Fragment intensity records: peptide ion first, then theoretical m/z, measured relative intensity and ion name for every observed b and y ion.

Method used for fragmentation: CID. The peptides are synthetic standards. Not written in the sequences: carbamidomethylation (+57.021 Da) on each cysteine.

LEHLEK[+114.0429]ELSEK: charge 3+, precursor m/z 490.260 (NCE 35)
'678.344': 100 = y10(2+)
'613.822': 81 = y9(2+)
'476.271': 57 = y4
'605.314': 53 = y5
'363.187': 52 = y3
'432.732': 46 = b6(2+)
'424.230': 34 = y6(2+)
'622.320': 34 = b5
'545.293': 30 = y8(2+)
'553.796': 24 = b8(2+)
'380.193': 20 = b3
'243.134': 16 = b2
'661.833': 8 = b10(2+)
'597.312': 7 = b9(2+)
'497.254': 5 = b7(2+)
'147.113': 4 = y1
'276.155': 4 = y2
'311.663': 4 = b5(2+)
'847.452': 4 = y6
'493.277': 3 = b4
'864.457': 3 = b6
'993.500': 3 = b7
'976.495': 2 = y7
'238.639': 1 = y4(2+)
'1089.579': 1 = y8

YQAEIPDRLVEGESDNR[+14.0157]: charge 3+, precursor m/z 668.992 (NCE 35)
'857.424': 100 = y15(2+)
'700.842': 39 = y12(2+)
'821.905': 18 = y14(2+)
'657.838': 11 = b11(2+)
'757.384': 11 = y13(2+)
'292.129': 10 = b2
'820.343': 8 = y7
'593.317': 7 = b10(2+)
'605.293': 6 = b5
'691.301': 6 = y6
'303.178': 4 = y2
'363.166': 3 = b3
'492.209': 3 = b4
'505.237': 3 = y4
'851.900': 3 = b15(2+)
'543.783': 2 = b9(2+)
'594.802': 2 = y10(2+)
'750.870': 2 = b13(2+)
'794.386': 2 = b14(2+)
'418.204': 1 = y3
'634.279': 1 = y5
'1185.626': 1 = b10

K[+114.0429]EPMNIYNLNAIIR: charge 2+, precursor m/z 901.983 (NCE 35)
'1431.778': 100 = y12
'827.408': 46 = b6
'976.557': 38 = y8
'716.392': 32 = y12(2+)
'372.188': 28 = b2
'813.494': 23 = y7
'586.367': 17 = y5
'714.324': 12 = b5
'1089.641': 12 = y9
'1203.684': 12 = y10
'699.451': 10 = y6
'990.471': 9 = b7
'600.281': 8 = b4
'814.927': 8 = b13(2+)
'758.385': 7 = b12(2+)
'780.914': 7 = y13(2+)
'1217.598': 7 = b9
'472.324': 6 = y4
'1628.846': 6 = b13
'401.287': 5 = y3
'1515.762': 4 = b12
'288.203': 3 = y2
'488.782': 3 = y8(2+)
'666.324': 3 = b10(2+)
'701.843': 3 = b11(2+)
'1104.514': 3 = b8
'1331.641': 3 = b10
'1402.678': 3 = b11
'545.324': 2 = y9(2+)
'602.346': 2 = y10(2+)
'609.303': 2 = b9(2+)
'667.866': 2 = y11(2+)
'1334.725': 2 = y11
'495.739': 1 = b7(2+)
'552.761': 1 = b8(2+)

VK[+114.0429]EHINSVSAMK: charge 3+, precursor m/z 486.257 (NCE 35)
'608.315': 100 = b4
'679.348': 83 = y11(2+)
'736.366': 77 = y7
'558.279': 64 = y10(2+)
'622.323': 58 = y6
'461.741': 41 = b7(2+)
'436.222': 40 = y4
'418.225': 27 = b6(2+)
'361.203': 26 = b5(2+)
'590.309': 24 = b10(2+)
'425.229': 19 = y8(2+)
'304.661': 18 = b4(2+)
'342.214': 16 = b2
'535.291': 16 = y5
'471.256': 10 = b3
'493.758': 10 = y9(2+)
'849.450': 10 = y8
'554.791': 9 = b9(2+)
'655.830': 9 = b11(2+)
'171.610': 8 = b2(2+)
'511.275': 7 = b8(2+)
'175.099': 6 = y3(2+)
'721.399': 6 = b5
'147.113': 5 = y1
'349.190': 5 = y3
'278.153': 3 = y2
'311.665': 3 = y6(2+)
'268.149': 2 = y5(2+)
'368.687': 2 = y7(2+)
'835.442': 1 = b6
'922.474': 1 = b7
'986.509': 1 = y9
'1179.612': 1 = b10

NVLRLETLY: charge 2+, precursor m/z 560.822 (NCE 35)
'939.562': 100 = b8
'470.285': 79 = b8(2+)
'907.525': 58 = y7
'725.430': 47 = b6
'826.478': 41 = b7
'182.081': 29 = y1
'396.213': 23 = y3
'295.165': 17 = y2
'214.119': 14 = b2
'413.743': 11 = b7(2+)
'794.441': 11 = y6
'483.304': 10 = b4
'596.388': 8 = b5
'327.203': 6 = b3
'638.340': 6 = y5
'525.255': 5 = y4
'503.800': 2 = y8(2+)

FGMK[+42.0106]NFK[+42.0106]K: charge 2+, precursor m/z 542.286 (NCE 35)
'440.241': 100 = y6(2+)
'578.330': 87 = y4
'748.435': 81 = y5
'937.460': 57 = b7
'506.243': 35 = b4
'879.476': 34 = y6
'469.234': 33 = b7(2+)
'936.497': 32 = y7
'317.218': 26 = y2
'464.287': 25 = y3
'205.097': 11 = b2
'336.138': 11 = b3
'620.286': 10 = b5
'767.354': 10 = b6
'374.721': 8 = y5(2+)
'253.625': 2 = b4(2+)

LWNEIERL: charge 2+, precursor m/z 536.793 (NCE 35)
'773.415': 100 = y6
'300.171': 44 = b2
'471.246': 31 = b7(2+)
'417.246': 19 = y3
'530.330': 19 = y4
'659.372': 16 = y5
'480.251': 10 = y7(2+)
'288.203': 9 = y2
'941.484': 9 = b7
'414.214': 8 = b3
'656.340': 6 = b5
'785.383': 4 = b6
'959.495': 4 = y7
'543.256': 3 = b4
'387.211': 2 = y6(2+)

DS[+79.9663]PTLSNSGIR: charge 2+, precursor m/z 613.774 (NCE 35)
'556.261': 100 = y10(2+)
'633.331': 86 = y6
'472.762': 56 = y9(2+)
'594.217': 20 = b5
'546.299': 17 = y5
'746.416': 17 = y7
'944.516': 14 = y9
'432.257': 10 = y4
'345.224': 9 = y3
'847.463': 6 = y8
'283.033': 5 = b2
'288.203': 4 = y2
'1052.430': 4 = b10
'481.133': 3 = b4
'681.249': 3 = b6
'175.119': 2 = y1
'380.085': 2 = b3
'424.235': 2 = y8(2+)
'882.324': 2 = b8
'795.292': 1 = b7

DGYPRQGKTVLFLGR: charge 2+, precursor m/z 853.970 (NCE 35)
'796.457': 100 = y14(2+)
'1118.668': 2 = y10
'686.415': 1 = y12(2+)
'774.353': 1 = b7
'990.609': 1 = y9

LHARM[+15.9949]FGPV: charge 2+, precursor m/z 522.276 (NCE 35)
'793.403': 100 = y7
'465.734': 83 = y8(2+)
'463.737': 47 = b8(2+)
'251.150': 44 = b2
'829.414': 42 = b7
'215.139': 25 = y2
'772.392': 20 = b6
'722.365': 18 = y6
'415.211': 13 = b7(2+)
'322.187': 10 = b3
'272.160': 9 = y3
'478.288': 8 = b4
'386.700': 7 = b6(2+)
'625.324': 7 = b5
'419.229': 5 = y4
'926.466': 3 = b8
'566.264': 2 = y5
'930.461': 1 = y8

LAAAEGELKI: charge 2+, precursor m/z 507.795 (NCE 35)
'442.248': 100 = b9(2+)
'755.393': 70 = b8
'830.462': 67 = y8
'883.488': 51 = b9
'451.253': 35 = y9(2+)
'185.128': 25 = b2
'559.345': 20 = y5
'688.388': 18 = y6
'759.425': 18 = y7
'456.245': 16 = b5
'642.309': 14 = b7
'260.197': 12 = y2
'901.499': 12 = y9
'256.166': 10 = b3
'373.281': 10 = y3
'327.203': 9 = b4
'415.735': 8 = y8(2+)
'502.324': 3 = y4
'344.697': 2 = y6(2+)

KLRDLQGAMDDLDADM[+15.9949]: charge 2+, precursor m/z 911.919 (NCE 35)
'829.396': 100 = b15(2+)
'736.364': 41 = b13(2+)
'1128.583': 29 = b10
'1243.610': 24 = b11
'754.457': 17 = b6
'771.883': 14 = b14(2+)
'1471.721': 14 = b13
'882.516': 13 = b8
'513.314': 10 = b4
'1013.556': 10 = b9
'1356.694': 9 = b12
'580.228': 7 = y5
'1069.381': 7 = y10
'1310.524': 7 = y12
'626.398': 6 = b5
'811.478': 6 = b7
'467.144': 5 = y4
'622.309': 5 = b11(2+)
'695.255': 5 = y6
'847.872': 5 = y15(2+)
'352.117': 4 = y3
'678.851': 4 = b12(2+)
'941.323': 4 = y8
'564.795': 3 = b10(2+)
'810.282': 3 = y7
'1542.758': 3 = b14
'281.080': 2 = y2
'398.287': 2 = b3
'1012.360': 2 = y9
'1197.440': 2 = y11
'1425.551': 1 = y13
'1581.652': 1 = y14
'1657.785': 1 = b15